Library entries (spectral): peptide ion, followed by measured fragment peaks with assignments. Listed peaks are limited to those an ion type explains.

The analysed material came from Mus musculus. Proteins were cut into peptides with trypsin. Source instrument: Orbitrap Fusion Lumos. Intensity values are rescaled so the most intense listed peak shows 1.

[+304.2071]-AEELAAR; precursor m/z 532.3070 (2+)
112.087 (0.08) [imm R-NH3]
158.092 (0.27) [y1-NH3]
175.119 (1.00) [y1]
229.129 (0.17) [y2-NH3]
246.155 (0.11) [y2]
305.214 (0.84) [intact tag]
317.193 (0.09) [y3]
348.256 (0.09) [a1]
372.176 (0.08) [internal EEL]
376.251 (0.19) [b1]
430.276 (0.38) [y4]
505.293 (0.25) [b2]
559.319 (0.29) [y5]
634.336 (0.60) [b3]
719.422 (0.07) [a4]
747.419 (0.34) [b4]
818.455 (0.20) [b5]
Estimated probability: 90%
Not ruled out: [+304.2071]-EAELAAR (5%)